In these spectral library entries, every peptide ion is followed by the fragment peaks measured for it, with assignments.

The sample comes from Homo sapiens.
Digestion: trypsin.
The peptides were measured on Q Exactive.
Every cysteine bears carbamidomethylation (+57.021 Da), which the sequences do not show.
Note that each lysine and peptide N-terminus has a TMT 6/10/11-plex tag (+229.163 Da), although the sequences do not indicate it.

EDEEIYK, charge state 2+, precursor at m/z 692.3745
136.075	56	imm(Y)
147.076	27	?
175.118	12	?
188.159	10	?
199.071	10	?
217.081	18	?
230.169	100	intact tag
233.128	27	?
234.108	38	?
261.123	13	?
331.217	12	a1
348.154	10	?
358.176	10	?
359.212	15	b1
361.209	16	?
376.275	44	y1
424.241	14	?
428.255	10	?
445.207	12	?
474.240	23	b2
476.236	42	?
494.224	13	?
539.336	22	y2
563.269	30	?
591.276	30	?
603.279	14	b3
620.291	13	?
636.320	24	?
646.305	17	?
664.316	37	?
704.329	16	a4
732.322	45	b4
765.363	44	?
775.347	13	?
793.356	83	?
817.413	10	a5
845.406	14	b5
890.411	12	?
910.507	11	y5
1225.607	10	?
P(correct): 99%

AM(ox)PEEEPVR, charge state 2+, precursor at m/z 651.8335
110.071	14	?
112.050	14	?
112.086	11	imm(R-NH3)
115.086	15	?
116.070	16	?
158.092	22	y1-NH3
169.133	23	?
175.119	90	y1
182.092	17	?
188.159	10	?
197.128	17	?
230.169	100	intact tag
257.160	13	y2-NH3
273.211	53	a1
301.206	53	b1
345.197	12	?
354.212	39	y3-NH3
371.239	64	y3
376.275	12	?
384.243	32	b2-CH4SO
485.188	10	int. PEEE
500.281	26	y4
504.334	10	?
576.815	13	?
610.338	14	b4-CH4SO
619.830	98	precursor-CH4SO++
629.324	21	y5
711.384	15	?
739.380	36	b5-CH4SO
812.376	11	?
840.429	17	?
853.402	19	?
855.414	30	y7
868.420	36	b6-CH4SO
938.456	24	y8-CH4SO
1009.492	12	?
1063.505	13	?
1080.531	40	?
1083.537	17	?
1084.536	19	?
P(correct): 99%